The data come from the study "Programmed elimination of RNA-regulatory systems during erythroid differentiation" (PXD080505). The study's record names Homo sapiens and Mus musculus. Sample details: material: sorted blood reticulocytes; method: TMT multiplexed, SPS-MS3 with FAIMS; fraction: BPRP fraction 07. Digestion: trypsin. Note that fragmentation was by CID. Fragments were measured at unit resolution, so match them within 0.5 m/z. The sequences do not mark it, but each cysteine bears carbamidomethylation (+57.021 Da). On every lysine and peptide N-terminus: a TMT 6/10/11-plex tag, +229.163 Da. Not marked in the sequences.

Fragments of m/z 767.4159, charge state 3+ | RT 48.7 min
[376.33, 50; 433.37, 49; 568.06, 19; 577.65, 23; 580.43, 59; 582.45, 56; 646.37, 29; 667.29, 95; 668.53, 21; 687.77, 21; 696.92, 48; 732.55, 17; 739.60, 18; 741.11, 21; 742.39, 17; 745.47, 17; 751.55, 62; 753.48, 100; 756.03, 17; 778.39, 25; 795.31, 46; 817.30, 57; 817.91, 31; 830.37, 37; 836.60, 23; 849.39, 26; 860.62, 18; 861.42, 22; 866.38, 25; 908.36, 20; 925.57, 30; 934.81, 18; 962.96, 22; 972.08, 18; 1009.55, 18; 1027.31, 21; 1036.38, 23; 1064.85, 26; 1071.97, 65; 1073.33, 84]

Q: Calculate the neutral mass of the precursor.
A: Take the m/z, subtract 1.00728, multiply what remains by 3, and you get 2299.226 Da.

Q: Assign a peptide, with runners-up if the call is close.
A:
  SYRDPNSIETLQSFGK [near certain, 99%]

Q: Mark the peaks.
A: {"b11^2": 753.48, "y4": 667.29, "b4": 751.55, "y3": 580.43, "b12^2": 817.30, "y1": 376.33, "y2": 433.37, "b10^2": 696.92, "y5": 795.31, "b14-H2O^2": 925.57, "b9^2": 646.37, "y5-NH3": 778.39, "b15^2": 962.96, "b13^2": 861.42, "y6": 908.36, "b14^2": 934.81, "y7": 1009.55}

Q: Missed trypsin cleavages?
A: Missed cleavages: 1; C-terminal to R3.

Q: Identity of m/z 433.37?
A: You are looking at y2 at m/z 433.37, which corresponds to the last 2 residues (GK), charge 1+.

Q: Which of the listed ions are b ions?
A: b4, b9, b10, b11, b12, b13, b14 and b15.

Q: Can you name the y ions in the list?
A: y1, y2, y3, y4, y5, y6 and y7.